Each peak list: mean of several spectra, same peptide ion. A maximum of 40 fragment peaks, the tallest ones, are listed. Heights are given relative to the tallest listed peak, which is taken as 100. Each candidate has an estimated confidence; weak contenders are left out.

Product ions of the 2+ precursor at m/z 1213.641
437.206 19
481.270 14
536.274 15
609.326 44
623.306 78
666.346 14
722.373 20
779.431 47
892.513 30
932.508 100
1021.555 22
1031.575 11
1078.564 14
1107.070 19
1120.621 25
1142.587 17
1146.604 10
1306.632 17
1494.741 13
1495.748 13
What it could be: {"AAAGPLQGILEVC[+57.0215]DVPLVSVDFR": "99%"}
Monoisotopic mass: 2425.2675 Da
Explained intensity: 100%
Order not fixed by the main ion series: P5-L6, P16-L17, D21-R23
Assigned peaks:
932.508,y8
623.306,y5
779.431,b9
609.326,b7
892.513,b10
1120.621,b12
1021.555,b11
722.373,y6
1107.070,y20++
437.206,y3
1306.632,y11
1142.587,y21++
536.274,y4
666.346,b8
481.270,b6
1078.564,y19++
1495.748,b15 isotope
1494.741,b15
1031.575,y9
1146.604,y10

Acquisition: This sample is of Zea mays origin. Dissociation method: CID.